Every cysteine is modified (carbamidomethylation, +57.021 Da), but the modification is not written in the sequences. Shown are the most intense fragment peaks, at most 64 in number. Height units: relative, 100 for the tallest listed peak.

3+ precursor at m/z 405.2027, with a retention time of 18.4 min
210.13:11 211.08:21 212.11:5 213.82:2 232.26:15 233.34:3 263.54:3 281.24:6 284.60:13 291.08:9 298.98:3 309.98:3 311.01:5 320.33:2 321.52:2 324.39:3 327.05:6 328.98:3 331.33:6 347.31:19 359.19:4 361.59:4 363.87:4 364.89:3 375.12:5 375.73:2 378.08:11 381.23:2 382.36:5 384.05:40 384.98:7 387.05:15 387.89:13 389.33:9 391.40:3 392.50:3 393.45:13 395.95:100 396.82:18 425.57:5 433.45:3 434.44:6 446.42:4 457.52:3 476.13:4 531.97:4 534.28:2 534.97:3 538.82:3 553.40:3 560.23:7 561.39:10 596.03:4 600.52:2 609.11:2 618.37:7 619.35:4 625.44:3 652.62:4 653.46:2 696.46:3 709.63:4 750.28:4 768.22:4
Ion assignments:
* 347.31 = y3
* 446.42 = y4
* 561.39 = y5
* 618.37 = y6
Best match: M(ox)REYGDVTVK 98%
Chemical formula: C51H84N14O18S; Calculated monoisotopic mass: 1212.5809 Da; Mass error: +4.4 ppm; Matched intensity: 8%; Cleavages seen: 4 of 9; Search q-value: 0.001; Taxon: Trypanosoma brucei; Measured neutral mass: 1212.586 Da

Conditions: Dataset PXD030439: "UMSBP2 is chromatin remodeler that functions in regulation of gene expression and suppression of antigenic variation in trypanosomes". The specimen is from Trypanosoma brucei. The study examines whether the Trypanosoma brucei zinc-finger protein UMSBP2 acts as a chromatin remodeler. Proteins binding UMSBP2 were captured from cell lysate on an affinity column carrying UMSBP2, eluted with high salt, separated by SDS-PAGE, and gel bands were identified by LC-MS/MS. Sample details: material: cell lysate; treatment: affinity pull-down with TbUMSBP2 bait; extract: high-salt eluate, SDS-PAGE gel band, tryptic digest. Protease used: trypsin. Data were collected with CID fragmentation on LTQ Orbitrap. Expect fragment mass errors of up to 0.5 m/z.